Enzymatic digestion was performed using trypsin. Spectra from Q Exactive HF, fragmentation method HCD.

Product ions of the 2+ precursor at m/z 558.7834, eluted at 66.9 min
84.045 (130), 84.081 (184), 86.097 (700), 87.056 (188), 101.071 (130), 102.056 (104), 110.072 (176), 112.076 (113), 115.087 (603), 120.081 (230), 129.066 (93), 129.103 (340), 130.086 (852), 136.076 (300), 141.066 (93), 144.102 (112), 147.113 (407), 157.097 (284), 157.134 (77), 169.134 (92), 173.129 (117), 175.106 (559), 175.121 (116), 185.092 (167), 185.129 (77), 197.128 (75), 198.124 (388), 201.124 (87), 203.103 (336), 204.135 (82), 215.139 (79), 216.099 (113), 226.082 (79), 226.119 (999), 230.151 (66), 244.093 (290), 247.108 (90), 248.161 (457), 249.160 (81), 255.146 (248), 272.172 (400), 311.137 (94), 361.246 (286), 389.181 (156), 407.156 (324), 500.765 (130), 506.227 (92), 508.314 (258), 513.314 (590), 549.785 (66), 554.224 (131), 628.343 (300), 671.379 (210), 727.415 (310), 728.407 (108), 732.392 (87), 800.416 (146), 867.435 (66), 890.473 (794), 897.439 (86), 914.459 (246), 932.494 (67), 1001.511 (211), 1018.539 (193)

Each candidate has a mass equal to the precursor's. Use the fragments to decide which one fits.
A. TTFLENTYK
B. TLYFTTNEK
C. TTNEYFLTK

Selected: C, TTNEYFLTK. Match counts for b and y ions: 3 for A, 2 for B and 8 for C.

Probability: 99%
Peak identities: y1+ = 147.113 | y2+ = 248.161 | y3+ = 361.246 | y4+ = 508.314 | y5+ = 671.379 | y6+ = 800.416 | y7+ = 914.459 | b2+ = 203.103 | y1-H2O+ = 129.103 | y1-NH3+ = 130.086 | y2-H2O+ = 230.151 | y7-NH3+ = 897.439 | b2-H2O+ = 185.092 | a2+ = 175.106 | p-H2O++ = 549.785 | int. NEY = 407.156 | int. NEYF = 554.224 | immonium E-H2O = 84.045 | immonium K-NH3 = 84.081 | immonium L/I = 86.097 | immonium N = 87.056 | immonium E = 102.056 | immonium F = 120.081 | immonium Y = 136.076